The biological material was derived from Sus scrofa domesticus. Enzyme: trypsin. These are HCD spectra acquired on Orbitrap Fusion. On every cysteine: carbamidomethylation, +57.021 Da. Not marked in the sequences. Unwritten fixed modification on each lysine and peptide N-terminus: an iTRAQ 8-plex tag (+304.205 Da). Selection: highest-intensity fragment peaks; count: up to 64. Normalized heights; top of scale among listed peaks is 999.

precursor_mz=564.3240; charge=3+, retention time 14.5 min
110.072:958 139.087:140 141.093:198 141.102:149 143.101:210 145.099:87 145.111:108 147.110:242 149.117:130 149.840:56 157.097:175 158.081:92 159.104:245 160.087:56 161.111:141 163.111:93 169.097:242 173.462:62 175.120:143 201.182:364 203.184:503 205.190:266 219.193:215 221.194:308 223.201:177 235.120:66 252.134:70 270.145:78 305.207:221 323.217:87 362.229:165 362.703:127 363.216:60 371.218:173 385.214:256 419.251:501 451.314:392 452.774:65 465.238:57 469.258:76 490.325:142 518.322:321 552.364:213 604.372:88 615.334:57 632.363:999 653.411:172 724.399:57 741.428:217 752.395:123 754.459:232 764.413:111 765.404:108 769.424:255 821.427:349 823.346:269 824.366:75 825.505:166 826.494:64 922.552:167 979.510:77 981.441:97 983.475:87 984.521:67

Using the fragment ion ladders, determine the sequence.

The neutral mass is 1689.950 Da for the 3+ precursor at m/z 564.3240.

y series | from C-terminus | start H2O + H+ (19.018):
y1 451.314: +432.296 = K(+304.21)
y2 552.364: +101.050 = T
y3 653.411: +101.047 = T
y4 754.459: +101.048 = T
y5 825.505: +71.046 = A
y6 922.552: +97.047 = P
End of the y ladder to MH+: 768.41 = a stretch that the mass alone does not identify

b ladder (N-terminus first), start = proton (1.007):
b1 419.251: +418.244 = N with the terminal +304.21
b2 518.322: +99.071 = V
b3 632.363: +114.041 = N
b4 769.424: +137.061 = H

The peptide NVNHPATTTK is the match, with a theoretical mass of 1689.962 Da.

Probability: 0.99
Matched peaks: y(1) 451.314 | y(2) 552.364 | y(3) 653.411 | y(4) 754.459 | y(5) 825.505 | y(6) 922.552 | b(1) 419.251 | b(2) 518.322 | b(3) 632.363 | b(4) 769.424 | b(4)²⁺ 385.214 | b(6)²⁺ 469.258 | y(6)-H2O²⁺ 452.774 | b(3)-NH3 615.334 | b(4)-NH3 752.395 | a(2) 490.325 | a(3) 604.372 | a(4) 741.428 | int(PA-CO) 141.102 | int(PA) 169.097 | int(HP) 235.120 | int(PAT-H2O) 252.134 | int(PAT) 270.145 | immonium H 110.072